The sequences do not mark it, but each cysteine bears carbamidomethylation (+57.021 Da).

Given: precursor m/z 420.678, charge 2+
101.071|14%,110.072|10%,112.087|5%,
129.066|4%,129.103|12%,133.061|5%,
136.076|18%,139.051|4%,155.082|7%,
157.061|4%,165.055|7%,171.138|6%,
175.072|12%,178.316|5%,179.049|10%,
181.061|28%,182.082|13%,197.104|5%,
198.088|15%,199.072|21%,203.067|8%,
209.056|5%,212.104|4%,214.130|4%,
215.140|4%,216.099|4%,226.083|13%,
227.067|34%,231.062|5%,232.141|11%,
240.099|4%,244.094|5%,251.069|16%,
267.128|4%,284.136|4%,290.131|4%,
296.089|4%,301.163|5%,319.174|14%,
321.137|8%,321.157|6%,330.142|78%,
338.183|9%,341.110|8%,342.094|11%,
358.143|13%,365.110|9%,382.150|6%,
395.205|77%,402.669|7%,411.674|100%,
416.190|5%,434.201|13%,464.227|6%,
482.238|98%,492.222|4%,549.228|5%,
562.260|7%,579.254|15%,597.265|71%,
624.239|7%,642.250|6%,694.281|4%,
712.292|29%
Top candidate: QDDSGRY
Confidence: 0.99
Modified residues: none
Chemical formula: C33H49N11O15
Calculated mass: 839.3410 Da
Share of listed intensity explained: 70%
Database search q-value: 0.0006
Source protein: Polymeric immunoglobulin receptor (PIGR, P01833)
Measured neutral mass: 839.341 Da
Peak labels:
101.071|14% [a1],110.072|10% [?],112.087|5% [imm. R-17],
129.066|4% [?],129.103|12% [?],133.061|5% [?],
136.076|18% [imm. Y],139.051|4% [?],155.082|7% [?],
157.061|4% [?],165.055|7% [?],171.138|6% [?],
175.072|12% [internal DS-28],178.316|5% [?],179.049|10% [?],
181.061|28% [?],182.082|13% [y1],197.104|5% [?],
198.088|15% [?],199.072|21% [?],203.067|8% [internal DS],
209.056|5% [?],212.104|4% [?],214.130|4% [internal GR],
215.140|4% [?],216.099|4% [a2],226.083|13% [b2-18],
227.067|34% [b2-17],231.062|5% [internal DD],232.141|11% [?],
240.099|4% [?],244.094|5% [b2],251.069|16% [?],
267.128|4% [?],284.136|4% [?],290.131|4% [y5-18(2+)],
296.089|4% [?],301.163|5% [internal SGR],319.174|14% [?],
321.137|8% [b6-18(2+)],321.157|6% [y2-17],330.142|78% [b6(2+)],
338.183|9% [y2],341.110|8% [b3-18],342.094|11% [b3-17],
358.143|13% [?],365.110|9% [?],382.150|6% [?],
395.205|77% [y3],402.669|7% [?],411.674|100% [precursor-18(2+)],
416.190|5% [internal DSGR],434.201|13% [?],464.227|6% [y4-18],
482.238|98% [y4],492.222|4% [?],549.228|5% [?],
562.260|7% [?],579.254|15% [y5-18],597.265|71% [y5],
624.239|7% [?],642.250|6% [b6-17],694.281|4% [y6-18],
712.292|29% [y6]

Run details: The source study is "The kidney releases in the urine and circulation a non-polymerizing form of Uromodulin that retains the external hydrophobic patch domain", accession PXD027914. The sample comes from Homo sapiens. The sample: method: Orbitrap Fusion Lumos, chymotrypsin digest, EThcD. Peptides were produced with chymotrypsin as the protease. Precursor fragmentation: HCD.